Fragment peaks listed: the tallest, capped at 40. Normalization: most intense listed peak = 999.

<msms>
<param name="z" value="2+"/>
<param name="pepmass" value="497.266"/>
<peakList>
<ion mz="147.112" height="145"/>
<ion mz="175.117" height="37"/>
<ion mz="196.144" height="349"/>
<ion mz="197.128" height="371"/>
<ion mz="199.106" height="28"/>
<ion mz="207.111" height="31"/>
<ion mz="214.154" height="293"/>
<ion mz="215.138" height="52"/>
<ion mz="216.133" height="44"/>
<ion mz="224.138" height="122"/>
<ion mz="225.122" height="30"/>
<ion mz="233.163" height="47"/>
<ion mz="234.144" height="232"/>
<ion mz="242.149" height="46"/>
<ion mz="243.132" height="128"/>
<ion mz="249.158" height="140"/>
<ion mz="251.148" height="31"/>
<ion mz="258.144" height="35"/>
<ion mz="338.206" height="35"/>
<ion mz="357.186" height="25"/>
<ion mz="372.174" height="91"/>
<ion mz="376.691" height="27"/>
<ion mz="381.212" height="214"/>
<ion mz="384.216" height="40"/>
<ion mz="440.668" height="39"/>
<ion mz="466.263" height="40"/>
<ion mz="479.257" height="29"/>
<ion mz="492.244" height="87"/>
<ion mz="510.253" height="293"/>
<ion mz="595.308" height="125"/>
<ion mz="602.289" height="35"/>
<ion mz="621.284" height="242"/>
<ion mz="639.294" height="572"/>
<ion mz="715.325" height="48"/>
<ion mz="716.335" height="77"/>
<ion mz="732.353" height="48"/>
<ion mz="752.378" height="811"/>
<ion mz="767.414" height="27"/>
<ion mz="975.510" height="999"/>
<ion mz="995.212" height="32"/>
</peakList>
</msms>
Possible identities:
- QILEEFSK: confident
Calculated monoisotopic mass: 992.5179 Da | Backbone bonds with an ion: 6 of 7 | Protein: Heterogeneous nuclear ribonucleoprotein Q (SYNCRIP, O60506) | Observed mass: 992.517 Da | Specificity: one end was not made by the enzyme | Residues the ladder does not order: Q1-I2
Explained peaks: 147.112 (y1); 214.154 (a2); 215.138 (internal-LE-CO); 216.133 (y2-H2O); 224.138 (b2-H2O); 225.122 (b2-NH3); 234.144 (y2); 242.149 (b2); 243.132 (internal-LE); 338.206 (b3-NH3); 372.174 (internal-LEE); 376.691 (y6++); 381.212 (y3); 466.263 (b4-H2O); 492.244 (y4-H2O); 510.253 (y4); 595.308 (b5-H2O); 621.284 (y5-H2O); 639.294 (y5); 752.378 (y6)

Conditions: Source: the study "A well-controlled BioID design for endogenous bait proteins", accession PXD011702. Source organism: Homo sapiens. Recorded for this sample: strain: HCT116; material: cells; treatment: doxorubicin and biotin; dose: doxorubicin 1 µM; biotin 50 µM; time: 24 h; medium: McCoy's 5A with dialyzed FBS; extract: streptavidin enrichment of biotinylated proteins. The protease here was trypsin. Recorded on Q Exactive. Note that fragments of known charge are reported as if singly charged.